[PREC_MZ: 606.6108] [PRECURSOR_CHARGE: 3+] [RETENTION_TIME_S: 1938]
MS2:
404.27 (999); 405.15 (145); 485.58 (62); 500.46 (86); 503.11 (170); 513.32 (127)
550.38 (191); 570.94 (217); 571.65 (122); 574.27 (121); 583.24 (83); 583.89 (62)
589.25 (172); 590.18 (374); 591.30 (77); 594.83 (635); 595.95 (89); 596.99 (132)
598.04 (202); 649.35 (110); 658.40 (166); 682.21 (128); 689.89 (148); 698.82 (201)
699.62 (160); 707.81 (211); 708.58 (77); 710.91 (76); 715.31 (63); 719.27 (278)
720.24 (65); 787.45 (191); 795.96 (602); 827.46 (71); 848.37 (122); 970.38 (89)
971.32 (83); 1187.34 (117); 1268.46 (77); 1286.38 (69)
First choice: VKPTGDENEEESVPC(cam)K
ID confidence: 0.90
Modified residues: carbamidomethylation on C15; Calculated monoisotopic mass: 1816.8149 Da; Mass error: -2.4 ppm; Share of listed intensity explained: 58%; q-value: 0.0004; Measured neutral mass: 1816.811 Da; Residues the ladder does not order: V1-K2, P3-D6, E7-E9, P14-K16
What each peak is: 404.27 y3, 405.15 y3 isotope, 485.58 b9^2+, 503.11 y4, 550.38 b10^2+, 590.18 y5, 591.30 y5 isotope, 598.04 b6, 649.35 b12-H2O^2+, 658.40 b12^2+, 698.82 b13-H2O^2+, 707.81 b13^2+, 719.27 y6, 720.24 y6 isotope, 795.96 y14^2+, 827.46 b15-H2O^2+, 848.37 y7, 970.38 b9

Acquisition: Organisms in this study: Mus musculus and Rattus norvegicus. Experimental condition: material: brain plasma membrane-enriched fraction; extract: solubilised in ComplexioLyte CL-91. Protein digestion was performed with trypsin. Acquired with CID fragmentation. Fragment m/z values are accurate only to about 0.5.